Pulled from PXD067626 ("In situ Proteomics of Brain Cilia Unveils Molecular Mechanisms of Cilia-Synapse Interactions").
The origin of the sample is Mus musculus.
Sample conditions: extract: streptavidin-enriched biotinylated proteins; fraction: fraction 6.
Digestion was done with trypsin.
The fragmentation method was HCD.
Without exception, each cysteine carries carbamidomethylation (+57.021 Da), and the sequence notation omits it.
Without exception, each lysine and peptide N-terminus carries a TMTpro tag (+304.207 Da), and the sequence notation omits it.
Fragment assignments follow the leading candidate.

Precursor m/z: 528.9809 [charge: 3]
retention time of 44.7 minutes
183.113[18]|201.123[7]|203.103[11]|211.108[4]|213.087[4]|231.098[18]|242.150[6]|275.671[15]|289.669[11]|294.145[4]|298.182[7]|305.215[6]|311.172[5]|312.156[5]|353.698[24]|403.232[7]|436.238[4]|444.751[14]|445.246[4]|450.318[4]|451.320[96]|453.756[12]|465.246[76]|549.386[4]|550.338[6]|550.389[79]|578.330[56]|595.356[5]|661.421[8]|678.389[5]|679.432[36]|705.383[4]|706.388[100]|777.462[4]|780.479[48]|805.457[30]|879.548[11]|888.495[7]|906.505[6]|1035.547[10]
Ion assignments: 451.320 y1, 550.389 y2, 679.432 y3, 780.479 y4, 879.548 y5, 465.246 b1, 578.330 b2, 706.388 b3, 805.457 b4, 906.505 b5, 1035.547 b6, 661.421 y3-H2O, 888.495 b5-H2O, 550.338 a2, 678.389 a3, 777.462 a4, 183.113 VT-H2O internal, 201.123 VT internal, 203.103 TE-CO internal, 213.087 TE-H2O internal, 231.098 TE internal, 242.150 IQ internal, 305.215 cleaved tag
Proposed peptide: CIQVTEVK
ID confidence: 99%
Formula: C57[13C]14H123N13[15N]4O20S; Calculated mass: 1583.9202 Da; Precursor error: +0.4 ppm; Share of listed intensity explained: 83%; Bond coverage: 7 of 7; Protein's organism: Mus musculus; Observed mass: 1583.921 Da; Order not shown by the fragments: none